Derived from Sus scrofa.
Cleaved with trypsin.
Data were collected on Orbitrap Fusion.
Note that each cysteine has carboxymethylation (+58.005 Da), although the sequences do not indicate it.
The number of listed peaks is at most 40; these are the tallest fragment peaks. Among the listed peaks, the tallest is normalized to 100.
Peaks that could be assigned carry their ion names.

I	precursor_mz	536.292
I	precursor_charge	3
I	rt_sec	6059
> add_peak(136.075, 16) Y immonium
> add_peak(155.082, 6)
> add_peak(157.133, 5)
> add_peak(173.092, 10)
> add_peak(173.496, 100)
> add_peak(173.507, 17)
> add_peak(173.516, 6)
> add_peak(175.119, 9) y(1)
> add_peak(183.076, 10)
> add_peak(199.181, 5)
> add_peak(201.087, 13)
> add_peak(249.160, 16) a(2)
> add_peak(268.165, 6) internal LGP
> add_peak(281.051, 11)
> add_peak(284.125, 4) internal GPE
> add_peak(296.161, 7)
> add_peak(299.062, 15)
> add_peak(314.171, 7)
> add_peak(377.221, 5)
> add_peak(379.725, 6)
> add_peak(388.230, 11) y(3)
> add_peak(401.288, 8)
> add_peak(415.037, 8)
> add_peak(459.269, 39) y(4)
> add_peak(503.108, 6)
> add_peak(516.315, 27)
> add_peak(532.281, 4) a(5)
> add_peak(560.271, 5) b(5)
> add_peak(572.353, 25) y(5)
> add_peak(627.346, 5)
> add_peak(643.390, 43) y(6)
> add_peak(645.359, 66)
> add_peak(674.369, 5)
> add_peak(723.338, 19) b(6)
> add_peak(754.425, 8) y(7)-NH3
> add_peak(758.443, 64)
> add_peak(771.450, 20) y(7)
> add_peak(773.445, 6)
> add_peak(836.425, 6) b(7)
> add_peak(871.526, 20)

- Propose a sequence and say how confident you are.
  1) YLGPEYLQAIANVR (99%)

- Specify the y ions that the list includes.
  y1, y3, y4, y5, y6 and y7.

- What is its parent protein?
  Inhibitor of carbonic anhydrase (INHCA, Q29545), residues 675 to 688; the same sequence is also encoded elsewhere (other genes: 7).

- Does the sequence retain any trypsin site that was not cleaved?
  None present.